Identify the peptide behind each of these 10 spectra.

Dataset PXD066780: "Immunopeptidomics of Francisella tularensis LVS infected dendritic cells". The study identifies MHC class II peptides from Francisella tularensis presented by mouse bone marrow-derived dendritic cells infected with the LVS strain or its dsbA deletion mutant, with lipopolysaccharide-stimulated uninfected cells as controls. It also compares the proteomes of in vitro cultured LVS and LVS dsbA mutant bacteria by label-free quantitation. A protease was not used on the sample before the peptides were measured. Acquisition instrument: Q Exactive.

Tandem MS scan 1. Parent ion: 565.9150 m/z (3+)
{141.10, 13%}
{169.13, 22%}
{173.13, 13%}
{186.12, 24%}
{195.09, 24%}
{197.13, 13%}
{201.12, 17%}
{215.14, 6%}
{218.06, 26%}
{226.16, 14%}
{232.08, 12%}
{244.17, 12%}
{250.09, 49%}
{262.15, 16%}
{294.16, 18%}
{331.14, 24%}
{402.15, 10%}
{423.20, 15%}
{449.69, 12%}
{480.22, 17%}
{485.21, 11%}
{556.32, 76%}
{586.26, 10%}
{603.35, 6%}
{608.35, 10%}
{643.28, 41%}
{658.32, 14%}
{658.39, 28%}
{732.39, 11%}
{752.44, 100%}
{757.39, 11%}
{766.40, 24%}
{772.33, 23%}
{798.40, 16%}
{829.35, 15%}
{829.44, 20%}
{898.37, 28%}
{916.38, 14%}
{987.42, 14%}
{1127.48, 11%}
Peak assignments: y2 = 250.09; b6 = 643.28; b9-H2O = 898.37; b2 = 195.09; b7 = 772.33; b3 = 294.16; b5 = 480.22; b8 = 829.35; b4 = 423.20; b10 = 987.42; b9 = 916.38; y2-H2O = 232.08; b9-H2O^2 = 449.69; b12-H2O = 1127.48; b10-H2O^2 = 485.21
Match: GHVEGYEGSAASISTC(cam)A (confidence 99%)

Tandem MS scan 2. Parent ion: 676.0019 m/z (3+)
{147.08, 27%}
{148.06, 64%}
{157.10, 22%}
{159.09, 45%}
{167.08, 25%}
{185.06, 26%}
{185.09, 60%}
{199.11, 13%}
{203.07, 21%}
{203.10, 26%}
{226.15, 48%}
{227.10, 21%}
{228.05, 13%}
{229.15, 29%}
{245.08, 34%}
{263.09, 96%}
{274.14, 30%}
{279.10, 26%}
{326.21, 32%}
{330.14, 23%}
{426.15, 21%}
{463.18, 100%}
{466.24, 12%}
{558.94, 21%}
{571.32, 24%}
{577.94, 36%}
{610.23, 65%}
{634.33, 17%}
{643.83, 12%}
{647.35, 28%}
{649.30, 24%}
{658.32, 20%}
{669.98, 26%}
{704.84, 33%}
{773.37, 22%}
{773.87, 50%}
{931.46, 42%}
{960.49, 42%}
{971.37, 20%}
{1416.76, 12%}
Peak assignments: int. PSYD = 463.18; y2 = 263.09; y5 = 610.23; y1 = 148.06; b8 = 931.46; y2-H2O = 245.08; int. ATT = 274.14; y3 = 426.15; int. PPSYNV = 658.32; b12-NH3^2 = 643.83; b8^2 = 466.24; b13 = 1416.76
Match: FPKPPSYNVATTLPSYDE (confidence 90%)

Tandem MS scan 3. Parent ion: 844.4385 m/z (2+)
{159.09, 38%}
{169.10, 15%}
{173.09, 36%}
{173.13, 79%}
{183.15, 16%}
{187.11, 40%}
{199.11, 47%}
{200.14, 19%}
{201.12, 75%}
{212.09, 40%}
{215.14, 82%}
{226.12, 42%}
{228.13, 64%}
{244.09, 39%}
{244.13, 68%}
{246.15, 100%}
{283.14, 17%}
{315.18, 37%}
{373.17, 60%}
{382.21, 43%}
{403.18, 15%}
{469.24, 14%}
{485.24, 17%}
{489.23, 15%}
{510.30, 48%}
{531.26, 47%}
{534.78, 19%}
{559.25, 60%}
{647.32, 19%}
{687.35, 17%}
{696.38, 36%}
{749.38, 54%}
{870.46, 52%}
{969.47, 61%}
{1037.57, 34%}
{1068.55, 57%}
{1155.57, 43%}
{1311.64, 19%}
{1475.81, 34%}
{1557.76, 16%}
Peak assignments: y2 = 246.15; b3 = 244.13; y2-H2O = 228.13; b9 = 969.47; b4 = 373.17; b5 = 559.25; b10 = 1068.55; a5 = 531.26; int. GPQV = 382.21; b11 = 1155.57; b3-H2O = 226.12; Imm-W = 159.09; b10^2 = 534.78; b13-H2O = 1311.64; int. GPQ = 283.14; b9^2 = 485.24; b6 = 687.35
Match: SGVEWKGPQVSSSLNL (confidence 98%)

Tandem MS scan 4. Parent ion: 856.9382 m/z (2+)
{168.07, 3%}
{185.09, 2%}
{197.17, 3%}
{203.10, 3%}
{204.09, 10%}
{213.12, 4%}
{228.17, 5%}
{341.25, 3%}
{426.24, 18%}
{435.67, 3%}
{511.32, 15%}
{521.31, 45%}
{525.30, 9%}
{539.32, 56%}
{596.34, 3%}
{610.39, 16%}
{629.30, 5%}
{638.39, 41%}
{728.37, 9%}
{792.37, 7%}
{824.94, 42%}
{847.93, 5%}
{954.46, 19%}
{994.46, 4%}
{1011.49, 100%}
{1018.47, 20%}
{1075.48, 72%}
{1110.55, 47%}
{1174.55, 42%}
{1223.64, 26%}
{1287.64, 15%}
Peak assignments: y10-CH4SO = 1011.49; y10 = 1075.48; b5 = 539.32; y11-CH4SO = 1110.55; b5-H2O = 521.31; prec-CH4SO^2 = 824.94; y11 = 1174.55; b6 = 638.39; y12-CH4SO = 1223.64; y9 = 1018.47; y9-CH4SO = 954.46; b4 = 426.24; a6 = 610.39; a5 = 511.32; y12 = 1287.64; y7-CH4SO = 728.37; y7 = 792.37; int. VK = 228.17; y6-CH4SO = 629.30; prec-H2O^2 = 847.93; int. VKL = 341.25
Match: (pyro)-QSVKLVGPEVRM(ox)ANAD (confidence 90%)

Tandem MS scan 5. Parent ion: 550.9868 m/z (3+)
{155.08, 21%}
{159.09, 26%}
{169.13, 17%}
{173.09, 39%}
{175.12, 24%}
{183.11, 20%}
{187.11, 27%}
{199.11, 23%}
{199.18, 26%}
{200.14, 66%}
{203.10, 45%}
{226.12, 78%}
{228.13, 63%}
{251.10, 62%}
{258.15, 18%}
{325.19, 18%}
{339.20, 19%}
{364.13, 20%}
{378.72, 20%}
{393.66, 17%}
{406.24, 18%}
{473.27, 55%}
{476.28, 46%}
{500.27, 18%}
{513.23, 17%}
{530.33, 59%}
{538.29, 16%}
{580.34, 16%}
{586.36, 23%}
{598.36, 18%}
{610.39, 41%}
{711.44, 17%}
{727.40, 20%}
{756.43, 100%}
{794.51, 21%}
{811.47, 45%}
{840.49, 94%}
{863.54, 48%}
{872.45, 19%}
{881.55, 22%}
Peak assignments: b7 = 840.49; a2 = 200.14; b2 = 228.13; y5 = 473.27; y8 = 811.47; y6 = 586.36; int. PQI = 339.20; int. KELE = 500.27; b5 = 598.36; y8^2 = 406.24; b6 = 711.44; b5-H2O = 580.34
Match: INLKELEPQIASAKP (confidence 90%)

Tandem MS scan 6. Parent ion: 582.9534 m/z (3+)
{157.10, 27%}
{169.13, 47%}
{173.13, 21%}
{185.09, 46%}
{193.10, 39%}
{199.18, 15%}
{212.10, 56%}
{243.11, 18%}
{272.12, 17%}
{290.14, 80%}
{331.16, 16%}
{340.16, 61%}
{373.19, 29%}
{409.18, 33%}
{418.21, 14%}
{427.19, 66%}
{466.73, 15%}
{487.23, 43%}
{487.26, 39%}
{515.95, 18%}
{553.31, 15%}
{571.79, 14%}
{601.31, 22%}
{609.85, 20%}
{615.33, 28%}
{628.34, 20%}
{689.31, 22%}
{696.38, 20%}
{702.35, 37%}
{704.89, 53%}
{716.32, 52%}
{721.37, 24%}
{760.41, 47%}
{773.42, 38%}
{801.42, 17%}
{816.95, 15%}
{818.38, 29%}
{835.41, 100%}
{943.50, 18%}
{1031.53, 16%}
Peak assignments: b7 = 835.41; y3 = 290.14; int. PNQS = 427.19; int. QNP = 340.16; y7 = 716.32; int. PFQN = 487.23; a2 = 193.10; b7-NH3 = 818.38; int. PFQ = 373.19; b6 = 721.37; y3-H2O = 272.12; b9 = 1031.53; b8^2 = 466.73; b7^2 = 418.21
Match: GYKPFQNPVPNQSPSS (confidence 90%)

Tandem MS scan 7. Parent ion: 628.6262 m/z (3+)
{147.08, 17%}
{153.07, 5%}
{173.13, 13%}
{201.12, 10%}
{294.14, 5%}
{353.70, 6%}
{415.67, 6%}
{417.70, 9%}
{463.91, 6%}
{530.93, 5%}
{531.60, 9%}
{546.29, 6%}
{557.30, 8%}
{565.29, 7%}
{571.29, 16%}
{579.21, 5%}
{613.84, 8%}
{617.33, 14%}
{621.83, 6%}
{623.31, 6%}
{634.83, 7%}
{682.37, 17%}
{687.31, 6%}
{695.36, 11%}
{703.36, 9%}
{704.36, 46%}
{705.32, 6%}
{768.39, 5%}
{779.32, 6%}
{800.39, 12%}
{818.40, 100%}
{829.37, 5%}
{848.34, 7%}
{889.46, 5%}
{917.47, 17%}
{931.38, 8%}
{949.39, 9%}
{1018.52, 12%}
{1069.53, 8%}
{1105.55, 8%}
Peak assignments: y7 = 818.40; y6 = 704.36; y8 = 917.47; y5 = 617.33; a2 = 173.13; y9 = 1018.52; y7-H2O = 800.39; b2 = 201.12; b9-H2O = 949.39; y10 = 1105.55; b8-H2O = 848.34; b7 = 779.32; y4 = 546.29
Match: LSSEM(ox)NTSTVNSAREEL (confidence 99%)

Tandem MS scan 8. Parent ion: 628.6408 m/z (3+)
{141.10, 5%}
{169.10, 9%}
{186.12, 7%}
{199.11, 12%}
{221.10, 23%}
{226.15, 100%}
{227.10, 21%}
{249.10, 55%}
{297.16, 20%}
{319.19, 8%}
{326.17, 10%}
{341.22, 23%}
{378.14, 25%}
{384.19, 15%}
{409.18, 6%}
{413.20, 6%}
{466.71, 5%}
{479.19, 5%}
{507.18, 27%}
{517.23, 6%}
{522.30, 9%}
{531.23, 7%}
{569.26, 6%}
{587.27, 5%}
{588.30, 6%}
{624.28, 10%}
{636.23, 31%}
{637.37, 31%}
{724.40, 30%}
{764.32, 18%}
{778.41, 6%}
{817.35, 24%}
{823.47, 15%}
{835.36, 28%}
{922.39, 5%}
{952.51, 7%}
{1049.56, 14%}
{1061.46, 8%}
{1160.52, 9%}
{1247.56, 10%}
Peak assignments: y2-H2O = 226.15; b2 = 249.10; b5 = 636.23; y6 = 637.37; y7 = 724.40; b7 = 835.36; b4 = 507.18; b3 = 378.14; b7-H2O = 817.35; a2 = 221.10; y3 = 341.22; int. PE = 227.10; int. PAQ = 297.16; b6 = 764.32; y8 = 823.47; int. SPAQ = 384.19; y10 = 1049.56; int. PE-CO = 199.11; int. PEV = 326.17; b11 = 1247.56; b11^2 = 624.28; b10 = 1160.52; int. AP = 169.10; int. PAQPK = 522.30; y6^2 = 319.19; b9 = 1061.46; y9 = 952.51; b9^2 = 531.23; int. PEVS = 413.20; b7-H2O^2 = 409.18; int. AP-CO = 141.10; a4 = 479.19; b8^2 = 466.71
Match: (pyro)-QHEEEKAPEVSPAQPKP (confidence 99%)

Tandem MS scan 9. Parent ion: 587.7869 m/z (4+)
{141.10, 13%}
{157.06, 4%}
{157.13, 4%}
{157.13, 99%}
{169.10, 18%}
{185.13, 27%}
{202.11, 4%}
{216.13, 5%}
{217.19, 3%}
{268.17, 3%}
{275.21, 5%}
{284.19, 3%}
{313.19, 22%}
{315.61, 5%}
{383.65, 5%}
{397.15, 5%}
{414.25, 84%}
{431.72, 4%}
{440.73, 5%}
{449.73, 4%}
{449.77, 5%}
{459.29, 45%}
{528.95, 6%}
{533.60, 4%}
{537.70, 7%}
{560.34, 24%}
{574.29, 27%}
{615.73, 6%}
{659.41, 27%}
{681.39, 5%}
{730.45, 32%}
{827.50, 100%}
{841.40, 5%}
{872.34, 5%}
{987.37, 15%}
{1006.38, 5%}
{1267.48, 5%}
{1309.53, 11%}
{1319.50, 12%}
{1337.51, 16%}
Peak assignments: y8 = 827.50; a2 = 157.13; y8^2 = 414.25; y4 = 459.29; y7 = 730.45; y6 = 659.41; b2 = 185.13; y5 = 560.34; int. PSK = 313.19; int. AP = 169.10; int. AP-CO = 141.10; y9^2 = 449.77; y2 = 275.21; int. SK = 216.13; int. PAV = 268.17
Match: AIEDDSGRETDSSSAPAVTPSKK (confidence 90%)

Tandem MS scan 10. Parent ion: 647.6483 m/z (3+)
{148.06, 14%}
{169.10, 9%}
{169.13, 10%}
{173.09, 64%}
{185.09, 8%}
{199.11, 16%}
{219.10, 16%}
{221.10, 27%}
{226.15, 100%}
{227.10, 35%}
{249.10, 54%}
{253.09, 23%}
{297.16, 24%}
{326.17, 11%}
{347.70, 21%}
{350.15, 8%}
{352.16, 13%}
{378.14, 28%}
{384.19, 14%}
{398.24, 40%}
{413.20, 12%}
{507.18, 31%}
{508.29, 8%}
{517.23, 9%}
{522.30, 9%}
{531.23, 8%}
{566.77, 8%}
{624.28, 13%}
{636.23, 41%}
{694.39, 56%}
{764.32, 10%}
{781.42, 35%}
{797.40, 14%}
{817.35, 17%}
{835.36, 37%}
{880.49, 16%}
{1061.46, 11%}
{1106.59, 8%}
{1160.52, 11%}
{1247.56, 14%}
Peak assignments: int. PK = 226.15; y2 = 173.09; y7 = 694.39; b2 = 249.10; b5 = 636.23; y4 = 398.24; b7 = 835.36; int. PE = 227.10; y8 = 781.42; b4 = 507.18; b3 = 378.14; a2 = 221.10; int. PAQ = 297.16; y7^2 = 347.70; b7-H2O = 817.35; int. PE-CO = 199.11; y9 = 880.49; b11 = 1247.56; int. SPAQ = 384.19; b11^2 = 624.28; int. PEVS = 413.20; b9 = 1061.46; int. PEV = 326.17; b10 = 1160.52; b6 = 764.32; int. PAQPK = 522.30; int. AP = 169.10; y11 = 1106.59; int. SP = 185.09; a3 = 350.15; b9^2 = 531.23
Match: (pyro)-QHEEEKAPEVSPAQPKPG (confidence 99%)